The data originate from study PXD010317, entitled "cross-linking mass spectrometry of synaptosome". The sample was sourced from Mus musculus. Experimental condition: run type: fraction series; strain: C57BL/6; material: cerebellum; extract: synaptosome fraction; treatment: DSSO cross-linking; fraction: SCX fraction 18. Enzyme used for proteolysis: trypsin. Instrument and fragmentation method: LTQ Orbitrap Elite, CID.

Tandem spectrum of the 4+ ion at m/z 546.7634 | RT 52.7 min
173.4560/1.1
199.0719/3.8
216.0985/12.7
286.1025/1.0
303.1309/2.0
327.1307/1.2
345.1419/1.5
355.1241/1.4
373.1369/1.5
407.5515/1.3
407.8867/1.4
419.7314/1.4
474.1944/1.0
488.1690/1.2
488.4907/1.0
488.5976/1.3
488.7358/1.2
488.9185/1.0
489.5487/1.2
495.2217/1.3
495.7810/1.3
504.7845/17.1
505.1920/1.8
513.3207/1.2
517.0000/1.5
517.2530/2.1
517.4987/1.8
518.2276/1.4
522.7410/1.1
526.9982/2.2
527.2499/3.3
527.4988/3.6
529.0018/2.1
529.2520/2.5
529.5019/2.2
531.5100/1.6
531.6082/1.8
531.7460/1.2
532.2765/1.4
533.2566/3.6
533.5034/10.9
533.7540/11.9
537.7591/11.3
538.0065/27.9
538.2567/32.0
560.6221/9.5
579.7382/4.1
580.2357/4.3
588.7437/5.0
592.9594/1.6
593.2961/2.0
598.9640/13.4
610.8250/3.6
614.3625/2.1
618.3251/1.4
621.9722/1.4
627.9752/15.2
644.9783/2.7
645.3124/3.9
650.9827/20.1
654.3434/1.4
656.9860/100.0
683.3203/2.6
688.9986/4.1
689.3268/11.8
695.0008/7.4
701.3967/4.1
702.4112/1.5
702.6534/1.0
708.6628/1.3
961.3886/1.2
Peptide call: TNSSDSERSPDLGHSTQIPR (confidence 0.99)
Modifications: none | Monoisotopic mass: 2183.0203 Da | Explained intensity: 54% | Cleavages seen: 14 of 19 | Protein: Phosphofurin acidic cluster sorting protein 1 (Pacs1, Q8K212) | Protein positions: 524-543 | Protein's organism: Mus musculus | Residues the ladder does not order: P10-D11, L12-G13, Q17-R20
Explained peaks: 513.32 [y4], 614.36 [y5], 701.40 [y6], 419.73 [y7²⁺], 504.78 [y9²⁺], 610.83 [y11²⁺], 407.55 [y11³⁺], 654.34 [y12²⁺], 488.60 [y13³⁺], 531.61 [y14³⁺], 560.62 [y15³⁺], 598.96 [y16³⁺], 627.98 [y17³⁺], 656.99 [y18³⁺], 695.00 [y19³⁺], 216.10 [b2], 303.13 [b3], 505.19 [b5], 588.74 [b11²⁺], 495.22 [b14³⁺], 495.78 [y9-H2O²⁺], 199.07 [b2-NH3], 286.10 [b3-NH3], 373.14 [b4-NH3], 488.17 [b5-NH3], 474.19 [b9-NH3²⁺], 579.74 [b11-H2O²⁺], 580.24 [b11-NH3²⁺], 407.89 [y11³⁺ 13C]